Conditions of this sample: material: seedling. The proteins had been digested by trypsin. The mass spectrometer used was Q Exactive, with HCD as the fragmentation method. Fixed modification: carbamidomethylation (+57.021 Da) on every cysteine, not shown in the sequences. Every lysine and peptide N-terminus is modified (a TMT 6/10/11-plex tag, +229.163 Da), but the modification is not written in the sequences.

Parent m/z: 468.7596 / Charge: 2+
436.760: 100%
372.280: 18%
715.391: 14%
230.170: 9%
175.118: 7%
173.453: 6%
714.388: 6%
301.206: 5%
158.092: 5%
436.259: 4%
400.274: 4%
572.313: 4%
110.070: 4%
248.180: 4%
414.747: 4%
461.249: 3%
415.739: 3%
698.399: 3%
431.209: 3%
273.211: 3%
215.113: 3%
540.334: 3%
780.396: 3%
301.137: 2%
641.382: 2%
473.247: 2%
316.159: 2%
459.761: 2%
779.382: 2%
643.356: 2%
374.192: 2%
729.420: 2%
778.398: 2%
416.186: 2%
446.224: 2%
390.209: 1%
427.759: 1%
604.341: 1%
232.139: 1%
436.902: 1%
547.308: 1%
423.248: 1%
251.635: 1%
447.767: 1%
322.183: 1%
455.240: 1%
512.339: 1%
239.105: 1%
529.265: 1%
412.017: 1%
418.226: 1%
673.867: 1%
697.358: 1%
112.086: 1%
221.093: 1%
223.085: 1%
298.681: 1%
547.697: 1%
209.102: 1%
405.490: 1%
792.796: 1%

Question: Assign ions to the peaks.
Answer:
mz,ion
112.086,imm. R-17
158.092,y1-17
175.118,y1
215.113,y2-17
230.170,whole tag
232.139,y2
273.211,a1
301.206,b1
316.159,y3-17
372.280,a2
390.209,y4
400.274,b2
436.760,parent-64^2+
473.247,y5-64
540.334,b4-64
547.308,b3
572.313,y6-64
641.382,b5-64
698.399,b6-64

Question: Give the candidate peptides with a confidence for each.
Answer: AVM(+15.99)GTGR, very high

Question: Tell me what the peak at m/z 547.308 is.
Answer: That peak, m/z 547.308, is b3: the first 3 residues (AVM), charge 1+.

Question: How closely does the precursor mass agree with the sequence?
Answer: The m/z calculates to 468.7603, so the error is -1.6 ppm.

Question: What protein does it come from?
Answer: ER membrane protein complex subunit 4 (AT9943_LOCUS18832, A0A7G2F9S3), residues 6 to 12 (shared; other genes: 3).

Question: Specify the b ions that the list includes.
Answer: b1, b2 and b3.